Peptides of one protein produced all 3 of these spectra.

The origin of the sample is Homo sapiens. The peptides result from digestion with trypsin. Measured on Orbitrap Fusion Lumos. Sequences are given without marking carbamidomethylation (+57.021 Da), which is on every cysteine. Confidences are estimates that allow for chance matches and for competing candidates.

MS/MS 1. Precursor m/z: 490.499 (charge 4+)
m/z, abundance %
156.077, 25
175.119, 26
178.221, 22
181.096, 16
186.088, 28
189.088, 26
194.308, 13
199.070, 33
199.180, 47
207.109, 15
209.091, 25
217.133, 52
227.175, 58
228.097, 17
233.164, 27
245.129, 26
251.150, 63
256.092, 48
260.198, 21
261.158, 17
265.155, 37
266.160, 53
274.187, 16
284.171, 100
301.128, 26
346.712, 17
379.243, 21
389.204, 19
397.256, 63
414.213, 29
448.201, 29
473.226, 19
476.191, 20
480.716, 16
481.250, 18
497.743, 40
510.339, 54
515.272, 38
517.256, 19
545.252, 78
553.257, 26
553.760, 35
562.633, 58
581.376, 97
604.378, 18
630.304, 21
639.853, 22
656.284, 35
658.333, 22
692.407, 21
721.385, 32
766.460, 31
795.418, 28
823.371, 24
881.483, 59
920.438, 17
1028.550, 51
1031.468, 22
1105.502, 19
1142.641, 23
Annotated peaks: 256.09 b3-H2O, 266.16 y2-H2O, 284.17 y2, 346.71 y6-NH3^2, 379.24 y3-H2O, 397.26 y3, 414.21 internal YHL, 448.20 internal FYH, 510.34 y4, 545.25 internal PFYH, 562.63 y14^3, 581.38 y5, 639.85 y11^2, 658.33 internal PFYHL, 692.41 y6-NH3, 721.39 y12^2, 766.46 y7, 881.48 y8, 1028.55 y9
Candidate: GSEPFYHLFDGQALLHK, firm, 99%

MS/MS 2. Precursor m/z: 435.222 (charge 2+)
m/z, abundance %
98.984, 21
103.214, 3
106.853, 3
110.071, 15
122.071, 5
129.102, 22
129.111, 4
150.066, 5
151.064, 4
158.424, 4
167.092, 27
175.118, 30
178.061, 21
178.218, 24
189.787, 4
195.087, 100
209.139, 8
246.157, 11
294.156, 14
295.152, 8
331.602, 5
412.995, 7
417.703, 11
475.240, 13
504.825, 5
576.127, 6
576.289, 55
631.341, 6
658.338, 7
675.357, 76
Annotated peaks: 110.07 immonium H, 167.09 a2, 175.12 y1, 195.09 b2, 294.16 b3, 295.15 y2-NH3, 475.24 y3, 576.29 y4, 675.36 y5
Candidate: GHVTYHR, good, 95%

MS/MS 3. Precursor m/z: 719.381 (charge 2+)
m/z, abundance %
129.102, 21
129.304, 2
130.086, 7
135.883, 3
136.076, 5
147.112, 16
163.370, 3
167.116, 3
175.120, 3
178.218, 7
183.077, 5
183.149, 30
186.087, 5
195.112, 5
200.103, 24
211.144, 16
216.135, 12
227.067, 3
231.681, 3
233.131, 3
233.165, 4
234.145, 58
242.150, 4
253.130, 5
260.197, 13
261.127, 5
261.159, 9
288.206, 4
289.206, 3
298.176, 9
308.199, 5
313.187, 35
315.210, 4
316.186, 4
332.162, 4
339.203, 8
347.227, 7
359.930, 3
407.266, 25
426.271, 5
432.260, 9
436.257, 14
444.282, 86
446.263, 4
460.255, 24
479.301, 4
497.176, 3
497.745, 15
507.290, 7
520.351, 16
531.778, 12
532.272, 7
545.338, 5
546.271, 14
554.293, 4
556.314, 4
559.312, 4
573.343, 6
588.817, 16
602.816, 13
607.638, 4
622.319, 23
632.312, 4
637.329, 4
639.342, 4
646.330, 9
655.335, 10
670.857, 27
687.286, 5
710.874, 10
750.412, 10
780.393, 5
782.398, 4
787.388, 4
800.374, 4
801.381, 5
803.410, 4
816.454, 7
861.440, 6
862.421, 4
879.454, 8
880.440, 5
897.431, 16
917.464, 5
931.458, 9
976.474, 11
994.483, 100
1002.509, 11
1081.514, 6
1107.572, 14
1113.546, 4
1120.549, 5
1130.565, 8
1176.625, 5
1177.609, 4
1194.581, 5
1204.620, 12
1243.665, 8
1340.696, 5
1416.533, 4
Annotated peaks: 129.10 y1-H2O, 130.09 y1-NH3, 147.11 y1, 167.12 a2, 183.15 internal PL-CO, 195.11 b2, 200.10 internal QA, 211.14 internal PL, 216.14 y2-H2O, 234.15 y2, 242.15 internal LQ, 298.18 internal PIS, 308.20 b3, 313.19 internal LQA, 339.20 internal PLQ, 347.23 y3, 426.27 y4-H2O, 436.26 b4, 444.28 y4, 497.75 b9^2, 507.29 b5, 546.27 b10^2, 559.31 y5, 602.82 b11^2, 622.32 b6, 637.33 b12-H2O^2, 646.33 b12^2, 670.86 y12^2, 710.87 parent-NH3^2, 750.41 b7, 816.45 y7, 861.44 b8-H2O, 862.42 b8-NH3, 879.45 b8, 931.46 y8, 976.47 b9-H2O, 994.48 b9, 1002.51 y9, 1113.55 y10-NH3, 1130.57 y10, 1176.63 a11, 1204.62 b11, 1243.67 y11, 1340.70 y12
Candidate: PPLQADKEDPISK, firm, 99%

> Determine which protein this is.
Retinoid isomerohydrolase (RPE65, Q16518).

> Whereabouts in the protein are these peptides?
GSEPFYHLFDGQALLHK (53-69), GHVTYHR (75-81), PPLQADKEDPISK (210-222).

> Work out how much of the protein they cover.
37 of the 533 residues, or 7%.